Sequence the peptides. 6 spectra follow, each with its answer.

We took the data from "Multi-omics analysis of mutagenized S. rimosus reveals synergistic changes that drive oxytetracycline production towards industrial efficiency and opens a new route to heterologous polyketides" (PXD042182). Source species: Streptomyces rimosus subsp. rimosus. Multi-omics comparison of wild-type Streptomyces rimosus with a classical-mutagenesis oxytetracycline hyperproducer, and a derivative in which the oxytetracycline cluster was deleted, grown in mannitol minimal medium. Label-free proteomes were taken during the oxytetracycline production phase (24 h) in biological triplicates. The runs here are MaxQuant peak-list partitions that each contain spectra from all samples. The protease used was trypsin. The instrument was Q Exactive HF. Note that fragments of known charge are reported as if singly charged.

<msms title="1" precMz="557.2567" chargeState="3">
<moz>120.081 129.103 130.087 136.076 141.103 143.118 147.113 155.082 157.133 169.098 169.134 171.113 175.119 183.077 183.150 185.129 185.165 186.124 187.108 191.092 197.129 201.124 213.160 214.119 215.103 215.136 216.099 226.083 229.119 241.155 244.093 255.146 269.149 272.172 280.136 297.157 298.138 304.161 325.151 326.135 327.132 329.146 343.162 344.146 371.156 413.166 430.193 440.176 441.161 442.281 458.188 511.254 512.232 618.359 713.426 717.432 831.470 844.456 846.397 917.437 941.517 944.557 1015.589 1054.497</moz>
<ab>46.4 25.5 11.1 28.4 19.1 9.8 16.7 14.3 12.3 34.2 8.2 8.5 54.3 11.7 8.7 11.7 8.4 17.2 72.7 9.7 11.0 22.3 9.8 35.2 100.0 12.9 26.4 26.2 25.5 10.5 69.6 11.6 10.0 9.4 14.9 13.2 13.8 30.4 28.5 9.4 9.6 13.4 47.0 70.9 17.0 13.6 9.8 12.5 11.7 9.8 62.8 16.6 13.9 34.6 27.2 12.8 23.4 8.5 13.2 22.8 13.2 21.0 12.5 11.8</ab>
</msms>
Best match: (pyro)-QAGSFAAHAAENLDER
Match confidence: 90%
Lower-ranked matches: none found
Matched intensity: 15%; Species: Streptomyces rimosus
Marked peaks:
175.119 → y1
304.161 → y2
846.397 → y7
917.437 → y8
1054.497 → y9
183.077 → b2
327.132 → b4
155.082 → a2
120.081 → imm. F

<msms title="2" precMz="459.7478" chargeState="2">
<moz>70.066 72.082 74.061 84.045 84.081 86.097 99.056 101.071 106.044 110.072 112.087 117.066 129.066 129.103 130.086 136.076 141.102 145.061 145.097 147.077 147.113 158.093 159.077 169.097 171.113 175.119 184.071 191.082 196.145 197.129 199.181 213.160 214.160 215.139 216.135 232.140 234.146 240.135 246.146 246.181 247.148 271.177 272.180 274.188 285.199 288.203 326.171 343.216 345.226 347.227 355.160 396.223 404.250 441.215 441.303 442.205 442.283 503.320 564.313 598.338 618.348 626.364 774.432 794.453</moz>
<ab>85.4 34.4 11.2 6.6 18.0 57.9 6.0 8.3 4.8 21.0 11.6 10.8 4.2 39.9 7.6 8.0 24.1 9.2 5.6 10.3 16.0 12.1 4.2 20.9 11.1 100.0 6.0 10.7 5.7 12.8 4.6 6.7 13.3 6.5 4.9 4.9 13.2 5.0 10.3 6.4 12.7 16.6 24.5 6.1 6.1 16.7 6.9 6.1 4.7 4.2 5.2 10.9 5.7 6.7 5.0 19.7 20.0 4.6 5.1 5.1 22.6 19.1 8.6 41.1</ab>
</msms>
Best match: GSGVDVSAVK
Match confidence: 90%
Lower-ranked matches: none found
Matched intensity: 20%; Species: Streptomyces rimosus
Marked peaks:
147.113 → y1
246.181 → y2
404.250 → y4
503.320 → y5
618.348 → y6
774.432 → y8
145.061 → b2
129.103 → y1-18
130.086 → y1-17
184.071 → b3-18
117.066 → a2
72.082 → imm. V
84.081 → imm. K-17

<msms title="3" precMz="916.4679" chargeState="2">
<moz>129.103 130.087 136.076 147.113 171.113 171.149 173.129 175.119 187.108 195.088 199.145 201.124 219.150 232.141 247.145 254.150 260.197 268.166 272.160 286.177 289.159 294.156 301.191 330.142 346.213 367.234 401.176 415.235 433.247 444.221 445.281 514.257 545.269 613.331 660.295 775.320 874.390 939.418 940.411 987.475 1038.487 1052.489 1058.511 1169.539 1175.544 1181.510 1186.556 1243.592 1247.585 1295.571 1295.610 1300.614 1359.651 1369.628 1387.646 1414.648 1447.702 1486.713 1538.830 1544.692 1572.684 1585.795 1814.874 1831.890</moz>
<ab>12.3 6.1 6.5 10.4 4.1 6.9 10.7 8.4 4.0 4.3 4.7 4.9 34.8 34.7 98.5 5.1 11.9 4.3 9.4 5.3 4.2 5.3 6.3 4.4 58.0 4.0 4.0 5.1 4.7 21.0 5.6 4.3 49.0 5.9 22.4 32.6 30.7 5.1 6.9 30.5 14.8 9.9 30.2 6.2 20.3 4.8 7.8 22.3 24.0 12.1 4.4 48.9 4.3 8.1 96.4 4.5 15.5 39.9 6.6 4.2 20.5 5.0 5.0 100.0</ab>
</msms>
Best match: VFVVSGGQALVDDTPDGR
Match confidence: 90%
Lower-ranked matches: none found
Matched intensity: 64%; Species: Streptomyces rimosus
Marked peaks:
175.119 → y1
232.141 → y2
444.221 → y4
545.269 → y5
660.295 → y6
775.320 → y7
874.390 → y8
987.475 → y9
1058.511 → y10
1243.592 → y12
1300.614 → y13
1387.646 → y14
1486.713 → y15
1585.795 → y16
247.145 → b2
346.213 → b3
445.281 → b4
330.142 → y3-17
1169.539 → y11-17
1369.628 → y14-18
219.150 → a2
171.149 → int(VV-28)
187.108 → int(VS)
199.145 → int(VV)
268.166 → int(VVS-18)
286.177 → int(VVS)
433.247 → int(FVVS)

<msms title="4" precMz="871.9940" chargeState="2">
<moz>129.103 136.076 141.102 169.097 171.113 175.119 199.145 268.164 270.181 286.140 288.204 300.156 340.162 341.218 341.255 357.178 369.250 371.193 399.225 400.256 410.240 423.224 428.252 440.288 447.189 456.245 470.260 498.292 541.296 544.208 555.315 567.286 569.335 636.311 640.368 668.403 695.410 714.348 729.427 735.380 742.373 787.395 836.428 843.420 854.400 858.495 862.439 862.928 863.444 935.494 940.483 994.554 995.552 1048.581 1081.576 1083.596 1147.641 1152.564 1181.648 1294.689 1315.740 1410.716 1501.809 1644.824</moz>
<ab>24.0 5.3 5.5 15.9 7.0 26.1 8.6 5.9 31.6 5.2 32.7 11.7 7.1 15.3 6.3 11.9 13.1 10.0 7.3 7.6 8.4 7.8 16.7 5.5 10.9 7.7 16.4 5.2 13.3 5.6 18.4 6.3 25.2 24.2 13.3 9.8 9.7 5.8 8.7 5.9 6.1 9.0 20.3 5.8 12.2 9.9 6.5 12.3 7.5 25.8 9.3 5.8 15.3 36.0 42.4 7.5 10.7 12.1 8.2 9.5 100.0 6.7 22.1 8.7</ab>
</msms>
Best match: KLGEPAVIVTVPGSGYR
Match confidence: 99%
Lower-ranked matches: none found
Matched intensity: 38%; Species: Streptomyces rimosus
Marked peaks:
175.119 → y1
636.311 → y6
735.380 → y7
836.428 → y8
935.494 → y9
1048.581 → y10
1147.641 → y11
1315.740 → y13
1501.809 → y15
428.252 → b4
695.410 → b7
410.240 → b4-18
400.256 → a4
268.164 → int(PAV)
300.156 → int(LGE)
136.076 → imm. Y

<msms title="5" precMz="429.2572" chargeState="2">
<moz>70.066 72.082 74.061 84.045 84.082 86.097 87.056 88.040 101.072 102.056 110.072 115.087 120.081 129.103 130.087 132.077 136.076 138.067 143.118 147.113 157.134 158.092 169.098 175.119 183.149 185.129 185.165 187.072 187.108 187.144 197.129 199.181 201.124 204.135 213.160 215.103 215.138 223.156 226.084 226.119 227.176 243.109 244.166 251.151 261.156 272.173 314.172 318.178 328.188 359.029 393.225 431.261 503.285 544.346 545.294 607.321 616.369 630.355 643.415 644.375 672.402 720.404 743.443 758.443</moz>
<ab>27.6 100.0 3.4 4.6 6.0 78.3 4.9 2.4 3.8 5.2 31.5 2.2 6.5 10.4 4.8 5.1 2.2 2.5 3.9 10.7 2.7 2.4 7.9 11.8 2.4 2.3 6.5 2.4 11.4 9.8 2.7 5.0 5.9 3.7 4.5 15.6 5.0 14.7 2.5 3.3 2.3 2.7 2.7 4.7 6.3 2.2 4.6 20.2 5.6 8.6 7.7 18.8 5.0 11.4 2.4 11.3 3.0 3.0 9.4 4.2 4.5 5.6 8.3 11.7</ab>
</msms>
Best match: VDVLLGGGK
Match confidence: 99%
Lower-ranked matches: none found
Matched intensity: 58%; Species: Streptomyces rimosus
Marked peaks:
147.113 → y1
204.135 → y2
261.156 → y3
318.178 → y4
431.261 → y5
544.346 → y6
643.415 → y7
758.443 → y8
215.103 → b2
314.172 → b3
129.103 → y1-18
130.087 → y1-17
187.108 → a2
185.165 → int(VL-28)
199.181 → int(LL-28)
213.160 → int(VL)
227.176 → int(LL)
328.188 → int(DVL)
72.082 → imm. V
84.082 → imm. K-17
86.097 → imm. L/I
88.040 → imm. D

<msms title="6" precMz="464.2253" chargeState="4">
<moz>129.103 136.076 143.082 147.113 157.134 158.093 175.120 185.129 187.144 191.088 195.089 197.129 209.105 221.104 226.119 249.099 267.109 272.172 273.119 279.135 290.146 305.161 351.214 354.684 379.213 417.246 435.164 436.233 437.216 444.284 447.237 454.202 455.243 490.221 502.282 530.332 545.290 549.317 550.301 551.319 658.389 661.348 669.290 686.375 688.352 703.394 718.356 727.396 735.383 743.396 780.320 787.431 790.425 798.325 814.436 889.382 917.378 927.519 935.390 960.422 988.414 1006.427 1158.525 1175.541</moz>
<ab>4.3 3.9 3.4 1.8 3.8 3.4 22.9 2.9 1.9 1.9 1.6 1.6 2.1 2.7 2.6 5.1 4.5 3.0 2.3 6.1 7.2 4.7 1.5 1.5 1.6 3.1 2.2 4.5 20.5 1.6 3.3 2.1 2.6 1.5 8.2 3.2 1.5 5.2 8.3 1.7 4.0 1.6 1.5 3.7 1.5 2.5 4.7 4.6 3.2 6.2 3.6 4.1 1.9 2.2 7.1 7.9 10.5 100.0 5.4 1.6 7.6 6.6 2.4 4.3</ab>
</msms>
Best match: EHADAHHHALGQLFDR
Match confidence: 99%
Lower-ranked matches: none found
Matched intensity: 34%; Species: Streptomyces rimosus
Marked peaks:
175.120 → y1
290.146 → y2
437.216 → y3
550.301 → y4
735.383 → y6
267.109 → b2
798.325 → b7
935.390 → b8
1006.427 → b9
158.093 → y1-17
273.119 → y2-17
718.356 → y6-17
249.099 → b2-18
435.164 → b4-18
780.320 → b7-18
917.378 → b8-18
988.414 → b9-18
1158.525 → b11-18
379.213 → int(HALG)